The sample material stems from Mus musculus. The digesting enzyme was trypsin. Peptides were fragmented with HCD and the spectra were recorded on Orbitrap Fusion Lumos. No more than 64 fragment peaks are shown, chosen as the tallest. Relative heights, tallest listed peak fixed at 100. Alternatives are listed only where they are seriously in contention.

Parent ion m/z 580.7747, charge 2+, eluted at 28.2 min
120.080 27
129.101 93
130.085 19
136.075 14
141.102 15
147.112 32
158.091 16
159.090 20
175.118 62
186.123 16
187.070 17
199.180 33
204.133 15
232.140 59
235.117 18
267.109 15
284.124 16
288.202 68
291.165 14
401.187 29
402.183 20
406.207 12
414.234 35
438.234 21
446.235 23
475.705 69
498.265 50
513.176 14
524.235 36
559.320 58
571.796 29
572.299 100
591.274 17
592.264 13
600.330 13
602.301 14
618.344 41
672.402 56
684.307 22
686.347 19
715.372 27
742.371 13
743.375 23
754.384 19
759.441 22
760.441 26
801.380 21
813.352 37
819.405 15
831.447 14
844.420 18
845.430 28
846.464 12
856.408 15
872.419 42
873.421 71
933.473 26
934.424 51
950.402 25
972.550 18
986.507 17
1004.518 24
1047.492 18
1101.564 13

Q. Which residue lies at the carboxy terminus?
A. K, lysine.

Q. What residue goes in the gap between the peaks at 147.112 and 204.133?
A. Peak-to-peak difference 57.021; matches glycine (G), residue mass 57.021.

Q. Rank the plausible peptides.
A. LPHEMDFSGK
Match confidence: firm, 99%

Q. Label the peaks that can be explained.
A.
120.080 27 immonium F
129.101 93 y1-H2O
130.085 19 y1-NH3
136.075 14 ?
141.102 15 ?
147.112 32 y1
158.091 16 ?
159.090 20 ?
175.118 62 ?
186.123 16 y2-H2O
187.070 17 ?
199.180 33 ?
204.133 15 y2
232.140 59 ?
235.117 18 ?
267.109 15 ?
284.124 16 ?
288.202 68 ?
291.165 14 y3
401.187 29 ?
402.183 20 ?
406.207 12 ?
414.234 35 ?
438.234 21 y4
446.235 23 ?
475.705 69 y8 2+
498.265 50 ?
513.176 14 ?
524.235 36 y9 2+
559.320 58 ?
571.796 29 ?
572.299 100 ?
591.274 17 ?
592.264 13 ?
600.330 13 ?
602.301 14 ?
618.344 41 ?
672.402 56 ?
684.307 22 y6
686.347 19 ?
715.372 27 ?
742.371 13 ?
743.375 23 ?
754.384 19 ?
759.441 22 ?
760.441 26 ?
801.380 21 ?
813.352 37 y7
819.405 15 ?
831.447 14 ?
844.420 18 ?
845.430 28 ?
846.464 12 ?
856.408 15 ?
872.419 42 ?
873.421 71 ?
933.473 26 ?
934.424 51 ?
950.402 25 y8
972.550 18 ?
986.507 17 ?
1004.518 24 ?
1047.492 18 ?
1101.564 13 ?